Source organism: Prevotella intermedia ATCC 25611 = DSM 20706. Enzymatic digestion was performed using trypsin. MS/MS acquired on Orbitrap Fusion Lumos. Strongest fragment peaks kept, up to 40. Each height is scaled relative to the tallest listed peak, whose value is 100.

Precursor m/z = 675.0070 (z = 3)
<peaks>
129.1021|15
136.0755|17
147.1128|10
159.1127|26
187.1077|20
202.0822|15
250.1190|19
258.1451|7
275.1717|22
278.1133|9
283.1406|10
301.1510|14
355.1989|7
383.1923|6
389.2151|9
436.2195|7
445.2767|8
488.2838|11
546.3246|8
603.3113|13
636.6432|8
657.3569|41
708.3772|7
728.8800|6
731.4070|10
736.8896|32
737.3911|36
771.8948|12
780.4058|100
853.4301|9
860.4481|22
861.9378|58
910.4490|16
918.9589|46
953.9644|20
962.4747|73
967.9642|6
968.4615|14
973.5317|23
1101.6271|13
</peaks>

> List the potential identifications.
VSNYSGNAEKIEKDVNGAK
ID confidence: 0.99

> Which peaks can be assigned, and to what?
ion	m/z
y1 +K	147.1128
y3 +GA	275.1717
y4 +N	389.2151
y5 +V	488.2838
y6 +D	603.3113
y7 +K	731.4070
y8 +E	860.4481
y9 +I	973.5317
y10 +K	1101.6271
y13^2 +NAE	708.3772
y14^2 +G	736.8896
y15^2 +S	780.4058
y16^2 +Y	861.9378
y17^2 +N	918.9589
y18^2 +S	962.4747
b2 +VS	187.1077
b3 +N	301.1510
y1-H2O	129.1021
y3-NH3	258.1451
y15-NH3^2	771.8948
y16-NH3^2	853.4301
y17-NH3^2	910.4490
y18-NH3^2	953.9644
b3-H2O	283.1406
a2	159.1127
int(SN)	202.0822
int(NY-CO)	250.1190
int(NY)	278.1133
immonium Y	136.0755
y14^2 isotope	737.3911

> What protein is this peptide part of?
Copper resistance protein NlpE (CTI18_00645, A0A2G8I944), residues 86 to 104; it is shared, with other genes numbering 3.

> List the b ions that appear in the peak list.
b2 and b3.

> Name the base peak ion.
m/z 780.4058 is identified as y15^2, representing the last 15 residues (SGNAEKIEKDVNGAK), charge 2+.

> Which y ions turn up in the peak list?
y1, y3, y4, y5, y6, y7, y8, y9, y10, y13, y14, y15, y16, y17 and y18.